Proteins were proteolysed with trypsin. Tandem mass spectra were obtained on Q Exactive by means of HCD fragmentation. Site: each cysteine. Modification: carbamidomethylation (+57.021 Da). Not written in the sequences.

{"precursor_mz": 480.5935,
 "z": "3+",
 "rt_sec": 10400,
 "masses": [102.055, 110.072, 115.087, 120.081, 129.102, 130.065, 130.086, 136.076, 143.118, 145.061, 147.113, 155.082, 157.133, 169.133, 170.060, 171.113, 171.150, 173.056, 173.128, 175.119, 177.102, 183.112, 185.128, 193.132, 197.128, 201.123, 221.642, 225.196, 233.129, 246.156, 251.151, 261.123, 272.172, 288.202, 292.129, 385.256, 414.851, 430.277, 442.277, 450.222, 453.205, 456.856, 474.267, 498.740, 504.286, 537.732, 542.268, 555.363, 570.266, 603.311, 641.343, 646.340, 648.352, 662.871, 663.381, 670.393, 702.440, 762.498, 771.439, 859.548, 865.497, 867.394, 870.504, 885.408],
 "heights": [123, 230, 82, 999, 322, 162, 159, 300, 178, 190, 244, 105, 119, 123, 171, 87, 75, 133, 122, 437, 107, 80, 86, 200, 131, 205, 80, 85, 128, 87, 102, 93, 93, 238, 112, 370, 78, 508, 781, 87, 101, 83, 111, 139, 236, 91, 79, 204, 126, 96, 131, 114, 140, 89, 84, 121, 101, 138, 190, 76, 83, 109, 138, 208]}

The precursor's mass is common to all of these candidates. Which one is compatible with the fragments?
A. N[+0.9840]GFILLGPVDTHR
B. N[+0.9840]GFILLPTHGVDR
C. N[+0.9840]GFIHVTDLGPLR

It is C, N[+0.9840]GFIHVTDLGPLR. Series b and y, matched ions: 4 for A, 4 for B and 15 for C.

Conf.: very strong
Identified fragments:
  175.12 y1
  288.20 y2
  385.26 y3
  193.13 y3++
  442.28 y4
  221.64 y4++
  555.36 y5
  670.39 y6
  771.44 y7
  870.50 y8
  504.29 y9++
  662.87 y12++
  173.06 b2
  570.27 b5
  885.41 b8
  867.39 b8-H2O
  145.06 a2
  292.13 a3
  542.27 a5
  143.12 LG-CO internal
  155.08 GP internal
  171.11 LG internal
  173.13 VT-CO internal
  183.11 VT-H2O internal
  201.12 VT internal
  251.15 IH internal
  110.07 imm H
  120.08 imm F